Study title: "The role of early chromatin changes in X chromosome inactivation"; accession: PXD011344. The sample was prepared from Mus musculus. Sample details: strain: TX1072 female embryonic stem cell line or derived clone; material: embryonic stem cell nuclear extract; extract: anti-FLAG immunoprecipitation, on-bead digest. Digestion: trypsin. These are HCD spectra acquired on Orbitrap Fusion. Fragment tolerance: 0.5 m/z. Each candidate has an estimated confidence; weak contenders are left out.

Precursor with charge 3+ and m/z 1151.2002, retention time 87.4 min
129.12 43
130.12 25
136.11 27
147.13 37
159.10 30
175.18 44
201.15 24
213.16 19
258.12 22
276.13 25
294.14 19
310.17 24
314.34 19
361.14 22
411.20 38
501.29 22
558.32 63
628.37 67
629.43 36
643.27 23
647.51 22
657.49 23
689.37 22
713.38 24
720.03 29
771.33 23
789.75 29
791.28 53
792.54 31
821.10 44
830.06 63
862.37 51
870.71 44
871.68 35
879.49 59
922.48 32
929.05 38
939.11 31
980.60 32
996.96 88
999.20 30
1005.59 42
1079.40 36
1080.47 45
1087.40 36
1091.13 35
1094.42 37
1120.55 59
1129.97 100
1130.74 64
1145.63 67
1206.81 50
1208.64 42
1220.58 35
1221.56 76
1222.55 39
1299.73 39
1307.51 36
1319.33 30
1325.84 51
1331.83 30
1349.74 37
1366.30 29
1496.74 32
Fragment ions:
* 147.13 = y1+
* 310.17 = y2+
* 411.20 = y3+
* 558.32 = y4+
* 657.49 = y5+
* 1005.59 = y8+
* 1120.55 = y9+
* 1221.56 = y10+
* 1349.74 = y11+
* 1496.74 = y12+
* 713.38 = b6+
* 830.06 = b16++
* 879.49 = b17++
* 929.05 = b18++
* 129.12 = y1-H2O+
* 1080.47 = b10-NH3+
* 136.11 = imm Y
* 1222.55 = y10+ isotope
Suggested sequence: ENGQHFPSTVNSCAEGVVVFQTDYGQVFTYK [90%]
Elemental formula: C154H223N39O50S | Precursor mass error: -1.1 ppm | Matched intensity: 31% | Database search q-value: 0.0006 | Source protein: Unconventional myosin-X (Myo10, F8VQB6) | Residues: 15-45 | Observed mass: 3450.579 Da | Residues the ladder does not order: E1-F6, P7-G16, Y24-Q26